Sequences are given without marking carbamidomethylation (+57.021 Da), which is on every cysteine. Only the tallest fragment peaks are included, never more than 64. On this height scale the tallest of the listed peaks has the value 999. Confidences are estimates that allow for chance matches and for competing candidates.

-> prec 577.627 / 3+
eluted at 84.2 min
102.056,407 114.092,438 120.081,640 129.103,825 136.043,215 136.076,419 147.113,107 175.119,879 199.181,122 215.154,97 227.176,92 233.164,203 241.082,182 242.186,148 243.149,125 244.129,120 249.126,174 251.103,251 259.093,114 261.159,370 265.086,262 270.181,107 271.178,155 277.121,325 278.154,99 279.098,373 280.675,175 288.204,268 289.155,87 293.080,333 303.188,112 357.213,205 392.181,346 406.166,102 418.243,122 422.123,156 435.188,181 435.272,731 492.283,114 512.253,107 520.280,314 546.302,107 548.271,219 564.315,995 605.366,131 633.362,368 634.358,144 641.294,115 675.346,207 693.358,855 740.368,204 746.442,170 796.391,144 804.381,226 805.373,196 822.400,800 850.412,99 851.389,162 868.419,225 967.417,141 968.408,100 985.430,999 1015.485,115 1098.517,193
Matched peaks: 175.119: y(1) | 288.204: y(2) | 435.272: y(3) | 564.315: y(4) | 693.358: y(5) | 822.400: y(6) | 985.430: y(7) | 1098.517: y(8) | 242.186: b(2) | 357.213: b(3) | 520.280: b(4) | 633.362: b(5) | 746.442: b(6) | 271.178: y(2)-NH3 | 418.243: y(3)-NH3 | 546.302: y(4)-H2O | 675.346: y(5)-H2O | 804.381: y(6)-H2O | 805.373: y(6)-NH3 | 967.417: y(7)-H2O | 968.408: y(7)-NH3 | 492.283: a(4) | 605.366: a(5) | 199.181: internal-LL-CO | 227.176: internal-LL | 233.164: internal-FI-CO | 241.082: internal-EE-H2O | 244.129: internal-KD | 249.126: internal-LM(diox)-CO | 251.103: internal-DY-CO | 259.093: internal-EE | 261.159: internal-FI | 265.086: internal-M(diox)E-CO | 277.121: internal-LM(diox) | 279.098: internal-DY | 293.080: internal-M(diox)E | 392.181: internal-DYL | 406.166: internal-LM(diox)E | 422.123: internal-M(diox)EE | 102.056: immonium E | 120.081: immonium F | 136.076: immonium Y
Match: IKDYLLM(diox)EEEFIR 0.90
Mods: dioxidation on M7
Elemental formula: C78H123N17O25S
Theoretical neutral mass: 1729.8597 Da
Explained intensity: 77%
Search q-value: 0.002
Source protein: 26S proteasome regulatory subunit 4 (PSMC1, P62191)
Precursor neutral mass: 1729.859 Da

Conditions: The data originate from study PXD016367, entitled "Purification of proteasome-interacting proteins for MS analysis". The sample under study is from Homo sapiens. Sample conditions: strain: HCT116; material: cells; genotype: PSMD6-EGFP-3xFLAG knock-in (homozygous); treatment: formaldehyde cross-linking 0.2%; extract: anti-FLAG pull-down, FLAG peptide elution. Protease: trypsin. Peptides were fragmented with HCD and the spectra were recorded on Q Exactive.